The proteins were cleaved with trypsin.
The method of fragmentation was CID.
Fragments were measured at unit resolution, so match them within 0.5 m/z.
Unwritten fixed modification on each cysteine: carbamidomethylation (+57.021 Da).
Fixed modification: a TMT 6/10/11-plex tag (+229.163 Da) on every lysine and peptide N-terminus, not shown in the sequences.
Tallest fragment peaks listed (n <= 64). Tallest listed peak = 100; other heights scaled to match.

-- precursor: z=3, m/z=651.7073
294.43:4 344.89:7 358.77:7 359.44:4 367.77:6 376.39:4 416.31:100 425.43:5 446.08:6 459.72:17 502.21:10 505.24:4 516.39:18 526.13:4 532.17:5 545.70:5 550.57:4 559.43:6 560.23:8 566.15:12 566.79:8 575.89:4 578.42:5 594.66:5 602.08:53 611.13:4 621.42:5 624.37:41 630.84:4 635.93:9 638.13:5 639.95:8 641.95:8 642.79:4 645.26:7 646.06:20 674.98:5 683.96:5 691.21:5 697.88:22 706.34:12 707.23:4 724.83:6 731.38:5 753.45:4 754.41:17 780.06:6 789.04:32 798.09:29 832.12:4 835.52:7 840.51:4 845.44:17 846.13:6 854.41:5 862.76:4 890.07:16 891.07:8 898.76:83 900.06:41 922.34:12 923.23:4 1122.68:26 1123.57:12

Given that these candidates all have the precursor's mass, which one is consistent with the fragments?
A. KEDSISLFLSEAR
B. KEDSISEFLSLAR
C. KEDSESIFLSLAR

Answer: B (KEDSISEFLSLAR). b and y ions that find a matching peak: 12 for A, 20 for B and 16 for C.

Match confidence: 99%
Peak assignments:
- 416.31: b3++
- 446.08: y4
- 459.72: b4++
- 516.39: b5++
- 560.23: b6++
- 624.37: b7++
- 646.06: prec-H2O+++
- 683.96: y12++
- 697.88: b8++
- 706.34: y6
- 707.23: y6 M+1
- 754.41: b9++
- 789.04: b10-H2O++
- 798.09: b10++
- 835.52: y7
- 845.44: b11-H2O++
- 854.41: b11++
- 890.07: b12++
- 922.34: y8
- 923.23: y8 M+1
- 1122.68: y10
- 1123.57: y10 M+1